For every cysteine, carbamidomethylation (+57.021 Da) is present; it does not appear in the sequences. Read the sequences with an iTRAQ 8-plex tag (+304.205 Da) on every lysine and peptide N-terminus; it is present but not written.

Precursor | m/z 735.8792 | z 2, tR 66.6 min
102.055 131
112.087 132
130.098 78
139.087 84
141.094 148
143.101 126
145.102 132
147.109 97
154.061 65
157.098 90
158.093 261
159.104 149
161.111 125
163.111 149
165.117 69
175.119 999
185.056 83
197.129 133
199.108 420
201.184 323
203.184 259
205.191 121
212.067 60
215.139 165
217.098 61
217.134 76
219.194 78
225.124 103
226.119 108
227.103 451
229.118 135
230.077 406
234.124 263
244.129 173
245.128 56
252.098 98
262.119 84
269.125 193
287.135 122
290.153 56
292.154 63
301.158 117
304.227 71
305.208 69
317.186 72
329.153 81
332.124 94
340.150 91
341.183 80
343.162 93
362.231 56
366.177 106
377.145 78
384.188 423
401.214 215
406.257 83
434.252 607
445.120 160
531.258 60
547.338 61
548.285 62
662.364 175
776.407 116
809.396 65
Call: EIDNFFPER 99%
PTMs: only the fixed ones | Molecular formula: C60[13C]7H99N16[15N]O20 | Monoisotopic mass: 1469.7457 Da | Precursor mass error: -1.3 ppm | Share of listed intensity explained: 38% | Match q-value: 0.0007 | Precursor neutral mass: 1469.744 Da | Order taken from the database: P7-E8
Fragment ions: y1 (175.12) | y3 (401.21) | y4 (548.29) | y6 (809.40) | b1 (434.25) | b2 (547.34) | b3 (662.36) | b4 (776.41) | y1-NH3 (158.09) | y2-NH3 (287.14) | y3-NH3 (384.19) | y4-NH3 (531.26) | a1 (406.26) | internal IDN (343.16) | internal DNF (377.15) | E immonium (102.06) | R-NH3 immonium (112.09) | intact tag (305.21)

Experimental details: Organism of origin: Rattus rattus. Recorded for this sample: material: INS-1E insulinoma cells; strain: INS-1E. Protease used: trypsin. Spectra from LTQ Orbitrap Velos, fragmentation method HCD.